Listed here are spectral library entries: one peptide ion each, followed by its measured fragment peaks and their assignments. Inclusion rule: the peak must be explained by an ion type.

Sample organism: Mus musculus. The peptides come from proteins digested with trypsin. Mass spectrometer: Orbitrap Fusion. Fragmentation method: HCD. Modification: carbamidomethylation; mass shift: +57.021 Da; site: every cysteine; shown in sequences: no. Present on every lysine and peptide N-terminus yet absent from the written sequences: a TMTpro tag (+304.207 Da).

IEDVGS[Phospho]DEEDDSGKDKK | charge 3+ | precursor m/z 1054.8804
305.215 <1062> [cleaved tag]
390.304 <564> [a1]
418.299 <1314> [b1]
442.316 <664> [y2²⁺]
451.321 <588> [y1]
491.320 <196> [y3-NH3²⁺]
547.341 <728> [b2]
662.368 <2459> [b3]
744.488 <334> [y5²⁺]
761.437 <686> [b4]
788.007 <2019> [y6²⁺]
818.460 <232> [b5]
845.521 <1135> [y7²⁺]
883.622 <1510> [y2]
887.478 <438> [b6-H3PO4]
903.034 <558> [y8²⁺]
967.559 <225> [y9²⁺]
998.650 <306> [y3]
1002.509 <787> [b7-H3PO4]
1022.220 <9999> [p-H3PO4³⁺]
1032.076 <720> [y10²⁺]
1048.882 <303> [p-H2O³⁺]
1089.591 <228> [y11²⁺]
1090.086 <368> [y11²⁺ isotope]
1091.516 <445> [b15-H3PO4²⁺]
1100.494 <291> [b7]
1124.092 <177> [y12-H3PO4²⁺]
1124.601 <360> [y12-H3PO4²⁺ isotope]
1152.608 <407> [y13-H3PO4²⁺]
1153.113 <650> [y13-H3PO4²⁺ isotope]
1202.146 <791> [y14-H3PO4²⁺]
1251.146 <229> [y14²⁺]
1259.649 <283> [y15-H3PO4²⁺]
1324.181 <393> [y16-H3PO4²⁺]
1375.626 <447> [b10-H3PO4]
1490.644 <594> [b11-H3PO4]
2182.031 <209> [b15-H3PO4]
Chance of being right: 0.99

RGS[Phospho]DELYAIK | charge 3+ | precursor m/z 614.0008
136.076 <4150> [Y immonium]
231.162 <767> [b1²⁺]
235.108 <516> [int(YA)]
259.672 <568> [b2²⁺]
294.182 <3164> [b3-H3PO4²⁺]
305.214 <1211> [cleaved tag]
351.696 <6738> [b4-H3PO4²⁺]
400.685 <4047> [b4²⁺]
416.218 <4101> [b5-H3PO4²⁺]
451.320 <9999> [y1]
465.206 <8876> [b5²⁺]
472.760 <2115> [b6-H3PO4²⁺]
512.744 <443> [b6-H2O²⁺]
521.748 <3728> [b6²⁺]
554.292 <3154> [b7-H3PO4²⁺]
564.404 <5991> [y2]
581.342 <5156> [p-H3PO4³⁺]
589.815 <2754> [b8-H3PO4²⁺]
603.280 <2695> [b7²⁺]
635.441 <5961> [y3]
638.798 <1588> [b8²⁺]
646.354 <416> [b9-H3PO4²⁺]
702.383 <1164> [b4-H3PO4]
798.505 <3811> [y4]
800.362 <424> [b4]
831.426 <1005> [b5-H3PO4]
911.588 <1504> [y5]
912.382 <452> [b5-NH3]
944.517 <897> [b6-H3PO4]
1022.624 <610> [y6-H2O]
1040.626 <914> [y6]
1107.575 <978> [b7-H3PO4]
1178.615 <1083> [b8-H3PO4]
1291.695 <558> [b9-H3PO4]
Chance of being right: 0.99

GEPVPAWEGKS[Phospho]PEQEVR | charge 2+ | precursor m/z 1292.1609
175.119 <761> [y1]
274.188 <615> [y2]
305.214 <756> [cleaved tag]
362.236 <520> [b1]
403.230 <268> [y3]
463.284 <388> [a2]
491.279 <2256> [b2]
513.279 <265> [y4-H2O]
531.288 <579> [y4]
588.331 <511> [b3]
659.405 <1038> [a4]
687.400 <2846> [b4]
739.376 <148> [y6-H2O]
757.384 <2649> [y6]
826.405 <247> [y7-H3PO4]
855.493 <452> [b6]
899.974 <464> [y13-H3PO4²⁺]
998.037 <408> [y15-H3PO4²⁺]
1013.577 <183> [a7]
1041.570 <236> [b7]
1170.616 <453> [b8]
1243.171 <5273> [p-H3PO4²⁺]
1243.672 <9999> [p-H3PO4²⁺ isotope]
1283.649 <240> [p-NH3²⁺]
1315.728 <622> [y9-H3PO4]
1413.712 <198> [y9]
1444.774 <254> [y10-H3PO4]
1630.847 <187> [y11-H3PO4]
1728.968 <498> [b11-H3PO4]
1729.964 <635> [b11-H3PO4 isotope]
1798.944 <856> [y13-H3PO4]
1799.946 <1144> [y13-H3PO4 isotope]
1896.916 <189> [y13]
1995.059 <338> [y15-H3PO4]
1996.068 <494> [y15-H3PO4 isotope]
Chance of being right: 0.99

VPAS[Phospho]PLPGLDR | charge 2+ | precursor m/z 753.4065
112.087 <158> [R-NH3 immonium]
155.082 <191> [int(PG)]
175.119 <2563> [y1]
268.166 <237> [int(LPG)]
305.214 <1422> [cleaved tag]
376.288 <2900> [a1]
383.192 <671> [int(PGLD)]
404.283 <9999> [b1]
460.253 <162> [y4]
539.295 <200> [y5-H2O]
540.277 <813> [y5-NH3]
544.379 <167> [a3]
557.305 <2964> [y5]
572.375 <303> [b3]
641.395 <2073> [b4-H3PO4]
704.418 <8857> [p-H3PO4²⁺]
749.430 <215> [y7-H2O]
767.442 <5253> [y7]
836.466 <418> [y8-H3PO4]
851.535 <637> [b6-H3PO4]
907.499 <199> [y9-H3PO4]
921.515 <233> [a6]
949.508 <157> [b6]
1004.553 <6801> [y10-H3PO4]
1102.534 <358> [y10]
1331.688 <165> [b10]
Chance of being right: 0.99

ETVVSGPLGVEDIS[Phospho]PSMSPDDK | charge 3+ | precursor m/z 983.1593
268.166 <1091> [int(GPL)]
305.215 <2575> [cleaved tag]
403.163 <1520> [int(PSMS)]
433.233 <1315> [y5²⁺]
434.259 <1388> [b1]
451.321 <5043> [y1]
535.305 <2201> [b2]
566.347 <3142> [y2]
590.796 <1953> [y8²⁺]
634.377 <4587> [b3]
733.440 <6816> [b4]
778.427 <9999> [y4]
820.474 <2636> [b5]
865.455 <6396> [y5]
877.497 <6279> [b6]
1083.530 <2026> [y7]
1087.635 <3401> [b8]
1487.797 <1894> [b12]
Chance of being right: 0.99